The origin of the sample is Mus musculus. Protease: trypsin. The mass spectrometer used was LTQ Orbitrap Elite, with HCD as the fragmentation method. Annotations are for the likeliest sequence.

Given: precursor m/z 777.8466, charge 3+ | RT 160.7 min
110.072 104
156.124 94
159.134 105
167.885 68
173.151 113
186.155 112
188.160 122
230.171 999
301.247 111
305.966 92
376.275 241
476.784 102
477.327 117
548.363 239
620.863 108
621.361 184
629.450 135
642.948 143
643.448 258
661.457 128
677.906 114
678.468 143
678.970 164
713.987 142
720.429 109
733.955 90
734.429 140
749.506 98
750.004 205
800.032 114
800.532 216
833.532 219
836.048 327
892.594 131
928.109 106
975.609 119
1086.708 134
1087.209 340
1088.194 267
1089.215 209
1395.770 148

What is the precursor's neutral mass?
Evaluating 3 × (m/z − 1.00728) gives 2330.518 Da.

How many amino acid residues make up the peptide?
14 residues long.

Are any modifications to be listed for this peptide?
Yes. The peptide carries the following: a TMT 6/10/11-plex tag on the N-terminus, a TMT 6/10/11-plex tag on K2, a TMT 6/10/11-plex tag on K3 and a TMT 6/10/11-plex tag on K14.

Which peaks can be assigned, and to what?
y(1) +K[TMT6plex]: 376.275
y(2) +T: 477.327
y(3) +A: 548.363
y(4) +L: 661.457
y(6) +TA: 833.532
y(8) +AA: 975.609
b(5)^2+: 643.448
b(6)^2+ +A: 678.970
b(8)^2+ +AA: 750.004
b(9)^2+ +T: 800.532
b(10)^2+ +A: 836.048
b(11)^2+ +L: 892.594
b(12)^2+ +A: 928.109
a(1): 301.247
whole tag: 230.171

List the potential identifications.
1. [TMT6plex]-VK[TMT6plex]K[TMT6plex]LEAAATALATK[TMT6plex] (confidence 99%)

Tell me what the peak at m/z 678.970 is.
m/z 678.970 is labelled b(6)^2+, which refers to the first 6 residues (VKKLEA), charge 2+.